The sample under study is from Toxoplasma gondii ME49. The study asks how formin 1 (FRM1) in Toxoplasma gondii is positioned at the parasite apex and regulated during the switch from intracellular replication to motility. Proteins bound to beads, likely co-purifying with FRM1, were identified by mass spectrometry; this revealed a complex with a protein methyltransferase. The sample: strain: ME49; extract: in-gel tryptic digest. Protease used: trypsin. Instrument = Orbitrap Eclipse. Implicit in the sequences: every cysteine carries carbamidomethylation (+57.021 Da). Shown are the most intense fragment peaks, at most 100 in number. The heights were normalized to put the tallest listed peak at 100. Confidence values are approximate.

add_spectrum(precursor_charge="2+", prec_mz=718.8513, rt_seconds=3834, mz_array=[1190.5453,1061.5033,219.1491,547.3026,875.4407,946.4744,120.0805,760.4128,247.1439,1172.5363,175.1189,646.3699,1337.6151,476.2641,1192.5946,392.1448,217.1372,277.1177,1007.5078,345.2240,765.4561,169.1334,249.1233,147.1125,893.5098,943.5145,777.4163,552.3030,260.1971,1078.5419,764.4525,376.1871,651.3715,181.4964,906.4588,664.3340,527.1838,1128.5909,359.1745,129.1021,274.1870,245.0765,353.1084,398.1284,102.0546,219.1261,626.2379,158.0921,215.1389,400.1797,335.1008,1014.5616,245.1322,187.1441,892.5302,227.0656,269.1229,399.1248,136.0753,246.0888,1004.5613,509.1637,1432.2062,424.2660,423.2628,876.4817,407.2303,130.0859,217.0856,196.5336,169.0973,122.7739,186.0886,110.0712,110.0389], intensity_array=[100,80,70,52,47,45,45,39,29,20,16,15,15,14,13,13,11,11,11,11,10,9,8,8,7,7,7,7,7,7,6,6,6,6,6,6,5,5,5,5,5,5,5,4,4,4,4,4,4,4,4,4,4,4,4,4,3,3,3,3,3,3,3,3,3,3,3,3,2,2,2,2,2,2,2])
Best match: VFEDADNVAMAVR (very likely, 90%)
Modified residues: none | Elemental formula: C61H97N17O21S | Precursor error: +8.0 ppm | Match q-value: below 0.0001 | Protein: Uncharacterized protein (TGME49_260180, A0A125YTD8) | Protein positions: 129-141 | Measured neutral mass: 1435.688 Da | Order not shown by the fragments: none
Interpreted peaks:
mz,ion
1190.5453,y11
1061.5033,y10
219.1491,a2
547.3026,y5
875.4407,y8
946.4744,y9
120.0805,Imm-F
760.4128,y7
247.1439,b2
1172.5363,y11-H2O
175.1189,y1
646.3699,y6
1337.6151,y12
476.2641,y4
392.1448,internal FED
277.1177,internal FE
345.2240,y3
249.1233,internal FE-CO
376.1871,b3
274.1870,y2
245.0765,internal ED
102.0546,Imm-E
158.0921,y1-NH3
400.1797,internal ADNV
227.0656,internal ED-H2O
Likely interfering peptide: LMNATEIQEM[+15.9949]LK (2+), giving y1 147.1125, b2 245.1322, y2 260.1971, b3 359.1745, y3 407.2303, y5 664.3340, y6 777.4163, y7 906.4588, y8 1007.5078, y9 1078.5419, y10 1192.5946